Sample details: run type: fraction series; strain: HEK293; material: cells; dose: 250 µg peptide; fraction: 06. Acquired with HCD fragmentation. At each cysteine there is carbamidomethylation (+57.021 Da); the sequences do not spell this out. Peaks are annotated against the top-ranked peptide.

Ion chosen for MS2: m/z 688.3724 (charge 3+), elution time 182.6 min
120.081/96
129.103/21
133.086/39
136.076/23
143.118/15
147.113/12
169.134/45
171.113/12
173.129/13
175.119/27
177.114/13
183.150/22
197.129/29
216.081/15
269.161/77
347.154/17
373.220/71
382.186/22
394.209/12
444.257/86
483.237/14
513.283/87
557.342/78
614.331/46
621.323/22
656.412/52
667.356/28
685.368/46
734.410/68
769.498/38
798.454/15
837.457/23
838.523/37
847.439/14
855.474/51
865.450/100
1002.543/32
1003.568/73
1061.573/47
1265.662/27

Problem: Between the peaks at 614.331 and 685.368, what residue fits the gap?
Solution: A gap of 71.037 fits alanine (A), residue mass 71.037.

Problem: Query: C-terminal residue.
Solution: Leucine or isoleucine (L/I)

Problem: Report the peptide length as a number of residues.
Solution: Residue count: 18.

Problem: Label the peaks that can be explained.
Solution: y2 (269.161), y4 (513.283), y5 (614.331), y6 (685.368), y7 (798.454), y8 (855.474), y9 (1002.543), b5 (621.323), b6 (734.410), b7 (865.450), b9 (1061.573), b11 (1265.662), y6-H2O (667.356), y8-H2O (837.457), b7-H2O (847.439), int(GI-CO) (143.118), int(PV-CO) (169.134), int(GI) (171.113), int(PV) (197.129), int(PFH) (382.186), int(TPFH) (483.237), imm F (120.081), imm Y (136.076)

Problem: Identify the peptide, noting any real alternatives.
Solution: KYETVIMPVFGIATPFHI
Confidence: 0.99

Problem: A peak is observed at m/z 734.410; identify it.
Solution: m/z 734.410 is labelled b6, which refers to the first 6 residues (KYETVI), charge 1+.

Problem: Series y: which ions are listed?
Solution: y2, y4, y5, y6, y7, y8 and y9.